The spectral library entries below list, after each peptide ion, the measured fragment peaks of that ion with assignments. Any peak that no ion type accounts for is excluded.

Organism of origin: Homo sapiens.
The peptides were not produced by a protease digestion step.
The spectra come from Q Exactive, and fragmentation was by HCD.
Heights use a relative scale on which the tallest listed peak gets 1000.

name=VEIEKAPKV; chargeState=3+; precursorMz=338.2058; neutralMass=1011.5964
peak, m/z (Th), Abundance, ion
1, 86.097, 1000, imm(L/I)
2, 72.082, 740, imm(V)
3, 84.081, 176, imm(K-17)
4, 201.123, 117, a2
5, 102.055, 111, imm(E)
6, 448.267, 75, b8^2
7, 229.118, 74, b2
8, 84.045, 67, imm(E-18)
9, 542.366, 65, y5
10, 343.235, 57, y3
11, 118.087, 48, y1
12, 392.754, 40, y7^2
13, 671.407, 37, y6
14, 457.272, 36, y8^2
15, 414.274, 32, y4
//
How sure: high, 95%

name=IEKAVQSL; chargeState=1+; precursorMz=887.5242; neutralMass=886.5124
peak, m/z (Th), Abundance, ion
1, 541.335, 1000, b5
2, 442.266, 761, b4
3, 669.393, 653, b6
4, 645.392, 426, y6
5, 756.424, 324, b7
6, 371.230, 251, b3
7, 84.081, 242, imm(K-17)
8, 424.256, 225, b4-18
9, 86.097, 181, imm(L/I)
10, 513.342, 178, a5
11, 870.497, 173, prec-17
12, 869.517, 173, prec-18
13, 774.433, 152, y7
14, 243.135, 149, b2
15, 228.135, 107, int VQ
16, 652.370, 104, b6-17
17, 523.328, 94, b5-18
18, 427.268, 94, int KAVQ
19, 329.182, 91, y3-18
20, 240.135, 90, int EK-18
21, 428.251, 87, y4-18
22, 500.277, 84, y5-17
23, 738.411, 79, b7-18
24, 258.145, 78, int EK
25, 386.203, 73, int AVQS
26, 132.102, 67, y1
27, 517.303, 66, y5
//
How sure: very high, 99%

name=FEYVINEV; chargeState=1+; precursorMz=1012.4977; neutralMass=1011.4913
peak, m/z (Th), Abundance, ion
1, 440.180, 1000, b3
2, 539.250, 584, b4
3, 277.118, 509, b2
4, 511.256, 320, a4
5, 86.097, 207, imm(L/I)
6, 244.093, 166, int NE
7, 357.177, 162, int INE
8, 120.081, 157, imm(F)
9, 263.139, 140, int YV
10, 235.144, 139, int YV-28
11, 392.182, 128, int EYV
12, 136.076, 118, imm(Y)
13, 228.135, 115, int IN
14, 456.245, 97, y4-18
15, 895.417, 97, b7
16, 361.172, 96, y3
17, 624.340, 93, a5
18, 652.336, 92, b5
19, 474.257, 91, y4
20, 229.118, 90, y2-18
21, 72.081, 89, imm(V)
22, 247.128, 70, y2
23, 505.266, 65, int EYVI
24, 249.123, 64, a2
25, 293.112, 54, int EY
26, 749.349, 51, b6-17
27, 374.171, 46, int EYV-18
28, 457.232, 45, y4-17
29, 327.203, 44, int VIN
30, 213.160, 44, int VI
31, 343.161, 39, y3-18
//
How sure: very high, 99%